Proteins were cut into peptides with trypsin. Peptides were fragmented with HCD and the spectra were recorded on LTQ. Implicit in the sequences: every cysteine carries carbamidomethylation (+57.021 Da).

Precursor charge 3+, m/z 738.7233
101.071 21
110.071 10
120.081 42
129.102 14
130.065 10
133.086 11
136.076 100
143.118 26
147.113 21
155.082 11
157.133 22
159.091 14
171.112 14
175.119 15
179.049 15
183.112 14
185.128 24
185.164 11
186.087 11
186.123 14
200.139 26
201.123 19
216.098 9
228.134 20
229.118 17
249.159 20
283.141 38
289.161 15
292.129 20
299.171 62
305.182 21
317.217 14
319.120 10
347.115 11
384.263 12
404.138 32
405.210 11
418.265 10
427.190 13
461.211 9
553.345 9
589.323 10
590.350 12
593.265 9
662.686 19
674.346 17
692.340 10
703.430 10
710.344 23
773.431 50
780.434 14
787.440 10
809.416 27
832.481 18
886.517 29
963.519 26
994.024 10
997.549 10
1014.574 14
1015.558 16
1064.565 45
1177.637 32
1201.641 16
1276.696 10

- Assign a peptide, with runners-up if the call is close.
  {"IDPGQGSPSVVYQLGYHVGLK": 0.99}

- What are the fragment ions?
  {"imm(Y)": 136.076, "int QLG": 299.171, "y7": 773.431, "int PGQ": 283.141, "y10": 1177.637, "y8": 886.517, "y1": 147.113, "imm(Q)": 101.071, "y19+++": 662.686, "a2": 201.123, "b2": 229.118, "int PSVVYQ": 674.346, "y14++": 780.434, "y9": 1014.574, "y3": 317.217, "y1-H2O": 129.102, "int PGQGS": 427.190, "int YQL": 405.210, "y9-NH3": 997.549, "y11": 1276.696, "y10++": 589.323, "imm(H)": 110.071, "y5": 553.345}